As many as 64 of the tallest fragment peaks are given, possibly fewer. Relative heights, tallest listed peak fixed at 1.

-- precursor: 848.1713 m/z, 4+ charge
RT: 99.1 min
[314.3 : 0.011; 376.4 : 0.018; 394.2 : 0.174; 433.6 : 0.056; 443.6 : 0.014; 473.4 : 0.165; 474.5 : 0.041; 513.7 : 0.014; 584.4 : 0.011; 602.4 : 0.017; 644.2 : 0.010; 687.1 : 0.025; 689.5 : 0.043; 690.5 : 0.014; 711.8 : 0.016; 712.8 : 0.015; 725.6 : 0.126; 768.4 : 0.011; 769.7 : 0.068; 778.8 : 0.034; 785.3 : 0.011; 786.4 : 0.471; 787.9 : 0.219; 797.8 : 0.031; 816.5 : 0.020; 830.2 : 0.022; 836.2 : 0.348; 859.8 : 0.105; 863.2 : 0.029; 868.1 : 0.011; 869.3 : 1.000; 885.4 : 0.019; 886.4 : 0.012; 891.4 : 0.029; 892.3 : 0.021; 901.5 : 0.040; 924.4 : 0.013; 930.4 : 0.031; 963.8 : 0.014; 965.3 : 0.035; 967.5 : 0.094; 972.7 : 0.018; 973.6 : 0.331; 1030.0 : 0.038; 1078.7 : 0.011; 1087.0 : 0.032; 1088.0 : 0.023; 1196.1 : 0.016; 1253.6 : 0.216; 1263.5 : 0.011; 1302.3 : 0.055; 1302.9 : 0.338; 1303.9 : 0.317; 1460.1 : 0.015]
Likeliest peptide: [TMT6plex]-YK[TMT6plex]DSAQRDDMIFEDC[Carbamidomethyl]GDVPSEPK[TMT6plex]
Assignment confidence: very high
Modified residues: a TMT 6/10/11-plex tag on the N-terminus, a TMT 6/10/11-plex tag on K2, carbamidomethylation on C15 and a TMT 6/10/11-plex tag on K23 | Molecular formula: C137[13C]12H232N33[15N]3O49S2 | Error: +1.1 ppm | Explained intensity: 46% | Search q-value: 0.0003 | Taxon: Homo sapiens
Peaks accounted for:
y5: 786.4
b17+++: 836.2
b18++: 1302.9
b21+++: 973.6
y5++: 394.2
y2: 473.4
b21-H2O+++ or b21-NH3+++: 967.5
b3++: 433.6
y4: 689.5
y2 13C: 474.5
b13++: 1030.0
b12++: 965.3
b14++: 1087.0
b20+++: 930.4
b11++: 891.4
y4 13C: 690.5

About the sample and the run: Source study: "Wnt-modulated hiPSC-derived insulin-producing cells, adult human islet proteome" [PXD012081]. The specimen is from Homo sapiens. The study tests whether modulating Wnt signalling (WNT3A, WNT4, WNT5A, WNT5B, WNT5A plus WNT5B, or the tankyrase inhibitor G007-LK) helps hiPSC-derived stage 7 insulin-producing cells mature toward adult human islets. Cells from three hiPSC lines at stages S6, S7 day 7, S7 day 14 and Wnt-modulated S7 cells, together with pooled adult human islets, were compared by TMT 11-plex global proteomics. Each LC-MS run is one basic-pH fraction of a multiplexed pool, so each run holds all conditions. Conditions of this sample: run type: fraction series; material: hiPSC-derived pancreatic endocrine cells and adult pancreatic islets (mixed in TMT pool); extract: basic pH reversed-phase peptide fraction. Peptides were produced with trypsin as the protease. Spectra were acquired by CID fragmentation; the instrument was Orbitrap Fusion. Fragment tolerance: 0.5 m/z.